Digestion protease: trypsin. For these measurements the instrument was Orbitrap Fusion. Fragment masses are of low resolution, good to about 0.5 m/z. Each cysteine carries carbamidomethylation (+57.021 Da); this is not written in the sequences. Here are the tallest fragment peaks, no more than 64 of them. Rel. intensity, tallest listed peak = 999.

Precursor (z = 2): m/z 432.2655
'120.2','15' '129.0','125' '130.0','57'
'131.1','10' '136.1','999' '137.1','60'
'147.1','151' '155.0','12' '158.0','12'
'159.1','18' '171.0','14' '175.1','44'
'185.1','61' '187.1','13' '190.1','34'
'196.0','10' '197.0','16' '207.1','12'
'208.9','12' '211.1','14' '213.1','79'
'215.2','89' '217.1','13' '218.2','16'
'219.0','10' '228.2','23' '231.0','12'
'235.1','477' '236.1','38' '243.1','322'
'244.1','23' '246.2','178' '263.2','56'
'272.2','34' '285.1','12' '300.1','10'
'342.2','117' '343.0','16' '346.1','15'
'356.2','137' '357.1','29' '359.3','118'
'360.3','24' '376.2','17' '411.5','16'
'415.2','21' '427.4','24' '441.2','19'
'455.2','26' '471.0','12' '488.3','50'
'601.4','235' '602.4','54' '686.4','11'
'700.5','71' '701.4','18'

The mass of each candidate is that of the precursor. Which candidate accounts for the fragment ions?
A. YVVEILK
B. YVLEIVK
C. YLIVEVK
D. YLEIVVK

B, YVLEIVK. Ion matches (b and y): 4 for A, 8 for B, 3 for C and 3 for D.

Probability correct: 0.99
What each peak is: [(129.0, "y(1)-H2O+"), (147.1, "y(1)+"), (228.2, "y(2)-H2O+"), (235.1, "a(2)+"), (246.2, "y(2)+"), (263.2, "b(2)+"), (359.3, "y(3)+"), (360.3, "y(3)+ iso1"), (488.3, "y(4)+"), (601.4, "y(5)+"), (602.4, "y(5)+ iso1"), (700.5, "y(6)+"), (701.4, "y(6)+ iso1")]